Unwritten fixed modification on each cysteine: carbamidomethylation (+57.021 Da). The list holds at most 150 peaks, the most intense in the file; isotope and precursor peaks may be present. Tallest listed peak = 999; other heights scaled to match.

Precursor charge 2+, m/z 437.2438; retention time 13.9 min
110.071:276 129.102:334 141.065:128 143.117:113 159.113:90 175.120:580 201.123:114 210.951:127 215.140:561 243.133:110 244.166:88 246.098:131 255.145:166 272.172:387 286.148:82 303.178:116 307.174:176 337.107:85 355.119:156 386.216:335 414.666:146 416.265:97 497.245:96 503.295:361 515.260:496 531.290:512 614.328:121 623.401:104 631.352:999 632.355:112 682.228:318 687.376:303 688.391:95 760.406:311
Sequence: LEQSLQR
Certainty: 99%
Other contenders: none close
Mods: none | Molecular formula: C36H64N12O13 | Monoisotopic mass: 872.4716 Da | Precursor error: +1.7 ppm | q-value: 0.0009 | Residues whose order the peaks leave open: none
Ions assigned: 175.120 y1 | 303.178 y2 | 416.265 y3 | 503.295 y4 | 631.352 y5 | 760.406 y6 | 243.133 b2 | 286.148 y2-NH3 | 614.328 y5-NH3 | 307.174 y5-H2O++ | 215.140 a2 | 201.123 int. SL | 632.355 y5 13C
Looks chimeric with: GCHPDDIENPR, 3+, precursor 437.19. Ions: 272.172 y2 | 355.119 b3 | 386.216 y3 | 515.260 y4 | 682.228 b6

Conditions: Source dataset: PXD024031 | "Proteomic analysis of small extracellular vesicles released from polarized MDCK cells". Origin (species): Canis lupus familiaris. The study asks whether polarized epithelial cells release distinct types of small extracellular vesicles from their apical and basolateral sides. Small extracellular vesicles were isolated from the conditioned media of polarized MDCK cells grown on culture inserts and analysed by shotgun proteomics. Proteolysis was carried out with trypsin. Note that the instrument was Q Exactive.